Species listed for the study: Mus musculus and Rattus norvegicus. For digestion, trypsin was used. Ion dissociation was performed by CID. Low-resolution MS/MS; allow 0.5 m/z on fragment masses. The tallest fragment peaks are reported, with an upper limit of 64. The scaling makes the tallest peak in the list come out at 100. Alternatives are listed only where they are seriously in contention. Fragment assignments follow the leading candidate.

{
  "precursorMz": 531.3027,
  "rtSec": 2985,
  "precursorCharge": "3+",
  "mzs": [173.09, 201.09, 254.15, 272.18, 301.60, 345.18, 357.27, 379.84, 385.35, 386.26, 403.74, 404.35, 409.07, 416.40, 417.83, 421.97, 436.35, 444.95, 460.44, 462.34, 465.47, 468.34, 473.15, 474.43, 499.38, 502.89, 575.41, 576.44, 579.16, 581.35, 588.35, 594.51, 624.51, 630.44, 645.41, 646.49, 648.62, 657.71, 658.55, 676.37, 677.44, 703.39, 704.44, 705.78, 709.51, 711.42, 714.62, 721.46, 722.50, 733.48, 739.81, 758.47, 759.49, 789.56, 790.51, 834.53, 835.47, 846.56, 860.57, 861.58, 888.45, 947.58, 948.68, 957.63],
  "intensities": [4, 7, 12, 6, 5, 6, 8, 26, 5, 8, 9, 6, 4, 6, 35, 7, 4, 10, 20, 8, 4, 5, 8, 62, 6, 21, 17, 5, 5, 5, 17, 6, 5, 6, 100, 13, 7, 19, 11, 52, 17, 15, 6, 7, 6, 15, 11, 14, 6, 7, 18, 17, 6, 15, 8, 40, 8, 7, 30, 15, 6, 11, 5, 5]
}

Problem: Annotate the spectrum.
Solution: 272.18 a3 | 345.18 y3 | 379.84 y7(2+) | 417.83 b8(2+) | 436.35 y8(2+) | 474.43 b9(2+) | 502.89 b10(2+) | 588.35 y5 | 624.51 b12(2+) | 645.41 y6 | 646.49 y6 M+1 | 703.39 b7-18 | 709.51 b14(2+) | 711.42 y13(2+) | 721.46 b7 | 722.50 b7 M+1 | 739.81 y14(2+) | 758.47 y7 | 759.49 y7 M+1 | 834.53 b8 | 835.47 b8 M+1 | 947.58 b9 | 948.68 b9 M+1

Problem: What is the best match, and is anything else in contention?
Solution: LGERPPALLGS[Formyl]QGLR (fairly high, 90%)

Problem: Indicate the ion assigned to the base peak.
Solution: mz=645.41; ion=y6; description=the last 6 residues (GSQGLR), charge 1+

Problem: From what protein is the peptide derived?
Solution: Neurexin-2 (Nrxn2, E9Q7X7, Mus musculus), residues 184 to 198 (not unique: other genes encoding it, 3).

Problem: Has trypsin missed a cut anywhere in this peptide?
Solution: Count: 0.

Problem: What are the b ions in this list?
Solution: b7, b8, b9, b10, b12 and b14.